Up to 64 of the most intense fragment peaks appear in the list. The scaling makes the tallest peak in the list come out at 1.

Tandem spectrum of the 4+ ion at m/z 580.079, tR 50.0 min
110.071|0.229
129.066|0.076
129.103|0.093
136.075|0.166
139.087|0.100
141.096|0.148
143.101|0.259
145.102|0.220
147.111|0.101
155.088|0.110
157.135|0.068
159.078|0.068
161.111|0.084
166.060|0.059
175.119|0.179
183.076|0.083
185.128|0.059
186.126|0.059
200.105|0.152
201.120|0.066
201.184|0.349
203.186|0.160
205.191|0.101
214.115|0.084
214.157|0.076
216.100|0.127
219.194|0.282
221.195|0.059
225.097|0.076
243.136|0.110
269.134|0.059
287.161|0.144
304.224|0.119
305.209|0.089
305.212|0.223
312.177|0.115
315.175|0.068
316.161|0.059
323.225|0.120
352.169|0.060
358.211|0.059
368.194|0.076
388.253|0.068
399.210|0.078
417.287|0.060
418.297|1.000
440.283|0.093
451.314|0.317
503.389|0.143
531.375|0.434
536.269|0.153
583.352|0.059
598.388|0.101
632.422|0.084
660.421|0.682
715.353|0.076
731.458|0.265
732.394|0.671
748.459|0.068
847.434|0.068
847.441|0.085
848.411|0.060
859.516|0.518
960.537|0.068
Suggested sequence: [iTRAQ8plex]-LLEAQIATGGVIDPVHSHR
Certainty: 0.99
Formula: C95[13C]7H169N30[15N]O30; Share of listed intensity explained: 54%; Cleavages seen: 10 of 18; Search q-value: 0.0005; Residues the ladder does not order: I6-D13, P14-V15
Fragment assignments: 110.071 -> immonium H | 157.135 -> internal IA-28 | 175.119 -> y1 | 185.128 -> internal IA | 200.105 -> y3^2 | 216.100 -> internal TGG | 225.097 -> internal HS | 243.136 -> internal LE | 305.212 -> intact tag | 312.177 -> y2 | 399.210 -> y3 | 418.297 -> b1 | 503.389 -> a2 | 531.375 -> b2 | 536.269 -> y4 | 632.422 -> a3 | 660.421 -> b3 | 715.353 -> y6-17 | 731.458 -> b4 | 732.394 -> y6 | 859.516 -> b5

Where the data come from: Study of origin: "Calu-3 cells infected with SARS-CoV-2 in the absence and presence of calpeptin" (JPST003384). Sample species: Homo sapiens. Sample conditions: strain: Calu-3; material: cells. Enzyme: trypsin. Measurements were performed with TripleTOF 5600 as the instrument.